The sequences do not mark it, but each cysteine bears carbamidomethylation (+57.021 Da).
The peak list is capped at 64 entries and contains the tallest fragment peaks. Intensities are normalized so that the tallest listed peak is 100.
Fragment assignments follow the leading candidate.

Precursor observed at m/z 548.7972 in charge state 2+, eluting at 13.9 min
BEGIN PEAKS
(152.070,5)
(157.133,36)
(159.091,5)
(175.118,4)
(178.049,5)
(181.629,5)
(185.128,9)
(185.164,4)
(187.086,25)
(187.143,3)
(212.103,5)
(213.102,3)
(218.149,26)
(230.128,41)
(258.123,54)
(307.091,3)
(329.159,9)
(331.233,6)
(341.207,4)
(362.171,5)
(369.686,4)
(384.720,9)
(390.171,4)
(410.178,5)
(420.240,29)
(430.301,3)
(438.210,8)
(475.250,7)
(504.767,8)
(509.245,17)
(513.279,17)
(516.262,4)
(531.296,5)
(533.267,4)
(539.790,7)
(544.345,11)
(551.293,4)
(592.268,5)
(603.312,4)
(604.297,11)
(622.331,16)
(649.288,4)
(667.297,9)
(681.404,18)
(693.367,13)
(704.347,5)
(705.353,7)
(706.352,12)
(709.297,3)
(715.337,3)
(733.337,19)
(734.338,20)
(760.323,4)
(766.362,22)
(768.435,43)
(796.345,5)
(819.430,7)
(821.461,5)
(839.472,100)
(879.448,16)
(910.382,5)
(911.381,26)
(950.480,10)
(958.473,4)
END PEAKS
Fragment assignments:
y2: 218.149
y3: 331.233
y4: 430.301
y5: 544.345
y6: 681.404
y6(2+): 341.207
y7: 768.435
y7(2+): 384.720
y8: 839.472
y8(2+): 420.240
y9(2+): 513.279
b2: 258.123
b3: 329.159
b6: 667.297
b7: 766.362
b8: 879.448
b9: 950.480
y8-18: 821.461
y9-17(2+): 504.767
b6-18: 649.288
a2: 230.128
parent-18(2+): 539.790
int. IA-28: 157.133
int. IA: 185.128
int. ASHN: 410.178
int. SHNV: 438.210
imm(W): 159.091
Match: AWASHNVIAK
Reliability: 99%
Lower-ranked matches: none in contention
Mods: none
Theoretical neutral mass: 1095.5825 Da
Precursor mass error: -2.4 ppm
Backbone bonds with an ion: 9 of 9
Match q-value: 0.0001
Source protein: ATP-dependent bile acid permease (YBT1, P32386)
Position in protein: 1049-1058

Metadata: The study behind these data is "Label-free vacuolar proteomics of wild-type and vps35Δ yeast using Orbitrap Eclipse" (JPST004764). The sample originates from Saccharomyces cerevisiae. Vacuole isolation from stationary-phase cells; digestion with the Preomics iST kit; label-free DDA on an Orbitrap Eclipse with FAIMS (-45/-65 V); Proteome Discoverer search against UniProt yeast, 1% FDR. Sample conditions: strain: BY4741; material: isolated vacuoles; genotype: vps35 deletion; time: stationary phase. Cleaved with trypsin. Spectra from Orbitrap Eclipse, fragmentation method HCD.